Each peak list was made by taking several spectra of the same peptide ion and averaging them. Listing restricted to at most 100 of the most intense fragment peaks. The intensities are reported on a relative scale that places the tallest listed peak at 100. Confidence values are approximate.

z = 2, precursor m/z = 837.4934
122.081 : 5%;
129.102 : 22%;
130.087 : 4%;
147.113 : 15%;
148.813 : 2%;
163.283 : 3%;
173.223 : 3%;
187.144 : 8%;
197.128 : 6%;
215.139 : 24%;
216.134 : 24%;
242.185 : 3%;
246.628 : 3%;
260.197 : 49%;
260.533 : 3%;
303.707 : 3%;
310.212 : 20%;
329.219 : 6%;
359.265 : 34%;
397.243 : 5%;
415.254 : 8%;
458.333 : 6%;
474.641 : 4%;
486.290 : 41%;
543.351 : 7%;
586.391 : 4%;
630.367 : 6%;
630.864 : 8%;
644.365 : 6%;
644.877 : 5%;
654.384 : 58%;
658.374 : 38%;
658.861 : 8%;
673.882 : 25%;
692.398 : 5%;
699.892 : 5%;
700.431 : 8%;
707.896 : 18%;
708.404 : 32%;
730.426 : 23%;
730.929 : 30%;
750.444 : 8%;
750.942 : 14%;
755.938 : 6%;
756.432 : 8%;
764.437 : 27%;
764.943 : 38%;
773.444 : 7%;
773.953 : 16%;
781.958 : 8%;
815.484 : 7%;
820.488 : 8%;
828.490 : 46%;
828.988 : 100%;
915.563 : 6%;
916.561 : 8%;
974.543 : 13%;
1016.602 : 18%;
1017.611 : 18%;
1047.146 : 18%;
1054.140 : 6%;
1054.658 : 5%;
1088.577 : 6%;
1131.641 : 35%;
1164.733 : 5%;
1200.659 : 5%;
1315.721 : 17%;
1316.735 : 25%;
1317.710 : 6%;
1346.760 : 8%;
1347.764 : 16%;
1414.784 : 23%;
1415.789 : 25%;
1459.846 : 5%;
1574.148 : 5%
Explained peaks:
ion	m/z
y1	147.113
y2	260.197
y3	359.265
y4	458.333
y5	586.391
y6	700.431
y8	915.563
y9	1016.602
y10	1131.641
y11++	630.367
y12	1346.760
y12++	673.882
y13	1459.846
y13++	730.426
b2	215.139
b4	415.254
b5	543.351
b6	658.374
b9	974.543
b10	1088.577
b12	1315.721
b13	1414.784
b13++	707.896
b14++	764.437
y1-H2O	129.102
y1-NH3	130.087
y2-H2O	242.185
b2-H2O	197.128
b3-H2O	310.212
b4-H2O	397.243
a2	187.144
p-H2O++	828.490
p-NH3++	828.988
internal-SK	216.134
internal-ISK	329.219
y11++ isotope	630.864
y13++ isotope	730.929
b14++ isotope	764.943
y9 isotope	1017.611
b12 isotope	1316.735
b13 isotope	1415.789
Candidate: LTISKDTSKNQVVLK (very strong, 99%)
Modifications: none
Theoretical neutral mass: 1672.9723 Da
Matched intensity: 70%
Bonds covered: 12 of 14
Residues the ladder does not order: L1-T2, S8-K9

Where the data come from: MS2 fragmentation method: HCD.